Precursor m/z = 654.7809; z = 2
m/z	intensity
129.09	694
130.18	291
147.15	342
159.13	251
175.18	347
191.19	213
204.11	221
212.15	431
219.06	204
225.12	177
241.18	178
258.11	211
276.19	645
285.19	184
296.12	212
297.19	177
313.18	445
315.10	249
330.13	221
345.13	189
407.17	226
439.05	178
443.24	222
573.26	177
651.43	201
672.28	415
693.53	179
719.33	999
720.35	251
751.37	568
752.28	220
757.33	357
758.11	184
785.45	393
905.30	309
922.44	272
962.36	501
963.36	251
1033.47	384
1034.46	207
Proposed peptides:
* GAM(+15.99)AGGEPSQMEK	confident, 99%
PTMs: oxidation on M3
Molecular formula: C51H85N15O21S2
Cleavages seen: 8 of 12
Source protein: MAP7 domain-containing protein 2 (Map7d2, A2AG50)
Location: 286-298
Species: Mus musculus
Peak labels:
- 129.09: b2+
- 147.15: y1+
- 258.11: b3-H2O+
- 276.19: y2+
- 330.13: b4-NH3+
- 407.17: y3+
- 443.24: b6-H2O+
- 719.33: y6+
- 720.35: y6+ M+1
- 905.30: y8+
- 962.36: y9+
- 963.36: y9+ M+1
- 1033.47: y10+
- 1034.46: y10+ M+1

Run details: Sample species: Mus musculus. Recorded for this sample: material: spinal cord lysate; extract: SDS-PAGE gel slice, in-gel trypsin digest. Measured on Orbitrap Fusion Lumos. Fragment m/z values are accurate only to about 0.5.